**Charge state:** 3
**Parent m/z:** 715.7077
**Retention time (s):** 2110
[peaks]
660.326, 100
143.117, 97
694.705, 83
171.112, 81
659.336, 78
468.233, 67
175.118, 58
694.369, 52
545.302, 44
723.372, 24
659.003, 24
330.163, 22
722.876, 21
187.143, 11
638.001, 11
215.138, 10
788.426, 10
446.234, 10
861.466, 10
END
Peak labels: 143.12 = a2+, 171.11 = b2+, 175.12 = y1+, 446.23 = y4+, 468.23 = y8++, 545.30 = y5+, 659.00 = y17+++, 660.33 = y6+, 694.37 = precursor-CH4SO+++, 694.71 = precursor-CH4SO+++ M+1, 722.88 = y13++, 723.37 = y13++ M+1, 788.43 = y7+
What it could be:
  AVLC[+57.0215]EKPIALDM[+15.9949]KDVEAAR, 90%
Bond coverage: 8 of 18; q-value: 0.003; Observed mass: 2144.101 Da; Residues whose order the peaks leave open: A1-V2, L3-K6, P7-D11, E16-A18

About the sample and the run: The proteins underwent trypsin digestion. Instrument for these spectra: Q Exactive.